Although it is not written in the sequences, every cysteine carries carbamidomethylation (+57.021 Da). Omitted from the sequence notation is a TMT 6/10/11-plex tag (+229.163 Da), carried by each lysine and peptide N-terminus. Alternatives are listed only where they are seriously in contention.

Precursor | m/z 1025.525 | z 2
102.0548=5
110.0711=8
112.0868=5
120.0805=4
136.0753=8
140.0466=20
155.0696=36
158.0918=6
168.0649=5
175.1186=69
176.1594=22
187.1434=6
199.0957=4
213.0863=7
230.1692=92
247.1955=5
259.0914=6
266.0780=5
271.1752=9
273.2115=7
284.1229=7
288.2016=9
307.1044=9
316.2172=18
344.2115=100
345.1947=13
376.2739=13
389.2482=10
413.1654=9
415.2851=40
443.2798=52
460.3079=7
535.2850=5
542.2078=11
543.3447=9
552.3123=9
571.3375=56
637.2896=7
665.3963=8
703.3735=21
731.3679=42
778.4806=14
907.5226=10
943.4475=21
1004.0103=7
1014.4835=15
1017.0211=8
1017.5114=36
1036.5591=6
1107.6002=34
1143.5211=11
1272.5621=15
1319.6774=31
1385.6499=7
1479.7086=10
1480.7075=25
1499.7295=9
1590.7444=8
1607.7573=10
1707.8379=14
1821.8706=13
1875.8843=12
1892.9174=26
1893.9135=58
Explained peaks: 175.1186 (y1), 288.2016 (y2), 389.2482 (y3), 552.3123 (y4), 665.3963 (y5), 778.4806 (y6), 907.5226 (y7), 1036.5591 (y8), 1107.6002 (y9), 1319.6774 (y11), 1479.7086 (y12), 1607.7573 (y13), 344.2115 (b1), 443.2798 (b2), 571.3375 (b3), 731.3679 (b4), 943.4475 (b6), 1014.4835 (b7), 1143.5211 (b8), 1272.5621 (b9), 1385.6499 (b10), 158.0918 (y1-NH3), 271.1752 (y2-NH3), 535.2850 (y4-NH3), 1590.7444 (y13-NH3), 316.2172 (a1), 415.2851 (a2), 543.3447 (a3), 703.3735 (a4), 213.0863 (internal PD), 259.0914 (internal EE), 284.1229 (internal PDA), 413.1654 (internal PDAE), 542.2078 (internal PDAEE), 102.0548 (imm E), 112.0868 (imm R-NH3), 136.0753 (imm Y), 230.1692 (intact tag)
Potential peptides:
#1 NVQCPDAEEIIYTLR | very high, 99%
Modified residues: only the fixed ones; Molecular formula: C86[13C]4H145N22[15N]O29S; Bond coverage: 13 of 14; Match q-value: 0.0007; From protein: Gamma-tubulin complex component (NEMVEDRAFT_v1g90458, A7RR43); Organism: Nematostella vectensis

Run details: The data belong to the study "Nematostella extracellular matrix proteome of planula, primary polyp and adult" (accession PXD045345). In terms of species, the sample is from Nematostella vectensis. Sample details: material: decellularized mesoglea (extracellular matrix). Cleavage enzyme: trypsin. Acquisition instrument: Q Exactive.